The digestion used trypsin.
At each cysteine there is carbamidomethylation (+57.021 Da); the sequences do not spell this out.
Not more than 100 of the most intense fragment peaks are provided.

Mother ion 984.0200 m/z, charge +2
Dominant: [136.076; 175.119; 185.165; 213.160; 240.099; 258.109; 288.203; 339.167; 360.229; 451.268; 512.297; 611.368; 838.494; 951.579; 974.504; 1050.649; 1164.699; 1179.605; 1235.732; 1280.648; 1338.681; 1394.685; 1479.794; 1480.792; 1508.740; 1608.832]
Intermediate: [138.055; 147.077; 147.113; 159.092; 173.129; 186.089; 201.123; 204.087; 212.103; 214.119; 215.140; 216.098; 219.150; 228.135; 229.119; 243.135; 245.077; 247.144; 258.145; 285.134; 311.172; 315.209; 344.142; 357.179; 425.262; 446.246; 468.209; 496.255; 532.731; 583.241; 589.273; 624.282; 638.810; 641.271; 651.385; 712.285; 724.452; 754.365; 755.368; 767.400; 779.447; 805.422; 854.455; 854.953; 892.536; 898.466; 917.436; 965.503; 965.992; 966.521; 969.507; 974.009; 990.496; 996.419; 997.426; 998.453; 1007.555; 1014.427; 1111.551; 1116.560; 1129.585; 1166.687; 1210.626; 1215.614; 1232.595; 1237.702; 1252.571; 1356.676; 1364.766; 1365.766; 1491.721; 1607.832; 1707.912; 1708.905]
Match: IVFVNNTGDDIQSLYIR (99%)
Elemental formula: C88H139N23O28 | Theoretical neutral mass: 1966.0160 Da | Error: +4.8 ppm | Explained intensity: 24% | Bonds covered: 13 of 16 | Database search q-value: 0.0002 | Precursor neutral mass: 1966.025 Da | Stretches of unproven order: I1-V2, G8-D9, S13-L14
Marked peaks:
* 175.119 = y1 +R
* 288.203 = y2 +I
* 451.268 = y3 +Y
* 651.385 = y5 +SL
* 779.447 = y6 +Q
* 892.536 = y7 +I
* 1007.555 = y8 +D
* 1179.605 = y10 +GD
* 1280.648 = y11 +T
* 1394.685 = y12 +N
* 1508.740 = y13 +N
* 213.160 = b2 +IV
* 360.229 = b3 +F
* 1491.721 = y13-NH3
* 185.165 = a2
* 357.179 = internal DIQ
* 136.076 = Y immonium